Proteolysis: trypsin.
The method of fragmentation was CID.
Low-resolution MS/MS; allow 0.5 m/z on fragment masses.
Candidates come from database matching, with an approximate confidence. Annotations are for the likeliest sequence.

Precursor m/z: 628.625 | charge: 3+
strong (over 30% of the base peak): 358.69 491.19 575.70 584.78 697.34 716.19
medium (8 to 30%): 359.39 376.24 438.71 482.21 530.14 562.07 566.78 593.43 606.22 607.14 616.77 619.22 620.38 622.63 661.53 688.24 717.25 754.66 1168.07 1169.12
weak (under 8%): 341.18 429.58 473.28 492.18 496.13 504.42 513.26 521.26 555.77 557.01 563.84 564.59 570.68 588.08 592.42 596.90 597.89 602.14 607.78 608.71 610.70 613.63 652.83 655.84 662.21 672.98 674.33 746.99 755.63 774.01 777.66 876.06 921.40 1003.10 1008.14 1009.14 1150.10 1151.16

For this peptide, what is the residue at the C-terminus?
The residue is lysine (K).

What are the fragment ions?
[(358.69, "y5 2+"), (376.24, "y1"), (438.71, "y6 2+"), (482.21, "y7 2+"), (491.19, "y2"), (492.18, "y2 isotope"), (555.77, "y8 2+"), (562.07, "y3"), (575.70, "b9-H2O 2+ or y13 3+"), (584.78, "b9 2+"), (602.14, "y4-NH3"), (606.22, "y9 2+"), (619.22, "y4"), (622.63, "precursor-H2O 3+"), (655.84, "y10 2+"), (661.53, "b11 2+"), (672.98, "b5"), (688.24, "b12-H2O 2+"), (697.34, "b12 2+"), (716.19, "y5"), (717.25, "y5 isotope"), (754.66, "b13 2+"), (921.40, "b7"), (1008.14, "b8"), (1009.14, "b8 isotope"), (1168.07, "b9"), (1169.12, "b9 isotope")]

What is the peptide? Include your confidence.
C[+57.0215]HEFVTFSC[+57.0215]PGADK[+229.1629] - 0.99

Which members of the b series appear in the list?
b5, b7, b8, b9, b11, b12 and b13.

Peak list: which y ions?
y1, y2, y3, y4, y5, y6, y7, y8, y9 and y10.

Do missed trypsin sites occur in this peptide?
The peptide contains none.

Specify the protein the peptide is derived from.
Protein kinase C alpha type (Prkca, P20444), residues 78 to 91; it is shared, with other genes numbering 1.